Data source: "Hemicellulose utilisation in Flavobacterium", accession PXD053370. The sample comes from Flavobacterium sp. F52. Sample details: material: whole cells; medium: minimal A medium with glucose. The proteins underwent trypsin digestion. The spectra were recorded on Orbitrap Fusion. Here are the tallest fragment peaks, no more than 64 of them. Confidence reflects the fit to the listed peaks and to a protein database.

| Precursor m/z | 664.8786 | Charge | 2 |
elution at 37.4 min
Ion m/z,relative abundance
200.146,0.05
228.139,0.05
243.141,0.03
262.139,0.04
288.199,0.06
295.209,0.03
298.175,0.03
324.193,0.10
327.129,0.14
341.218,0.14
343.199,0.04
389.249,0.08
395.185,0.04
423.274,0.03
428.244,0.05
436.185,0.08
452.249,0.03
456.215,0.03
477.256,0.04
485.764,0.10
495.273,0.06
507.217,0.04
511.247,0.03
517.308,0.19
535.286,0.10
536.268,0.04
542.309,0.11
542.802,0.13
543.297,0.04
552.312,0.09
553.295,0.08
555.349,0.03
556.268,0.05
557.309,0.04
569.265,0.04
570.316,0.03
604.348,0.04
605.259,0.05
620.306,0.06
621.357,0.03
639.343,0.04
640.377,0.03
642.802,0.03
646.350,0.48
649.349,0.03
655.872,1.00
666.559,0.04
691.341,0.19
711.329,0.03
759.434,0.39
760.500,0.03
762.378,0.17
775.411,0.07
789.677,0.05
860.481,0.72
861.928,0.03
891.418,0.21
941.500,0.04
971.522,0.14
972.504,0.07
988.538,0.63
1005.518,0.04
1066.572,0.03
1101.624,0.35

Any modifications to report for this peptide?
No modification to report.

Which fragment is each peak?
{"prec-H2O++": 655.87, "y7": 860.48, "y8": 988.54, "y5": 646.35, "y6": 759.43, "y9": 1101.62, "y4": 517.31, "b3": 341.22, "y8-NH3": 971.52, "y9-NH3++": 542.80, "y9-H2O++": 542.31, "b3-NH3": 324.19, "y8-H2O++": 485.76, "b5-H2O": 552.31, "y3": 389.25, "b5-NH3": 553.30, "y2": 288.20, "internal LQT": 343.20, "b4-NH3": 452.25}

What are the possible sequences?
#1 QVLQTLEQTLR [99%]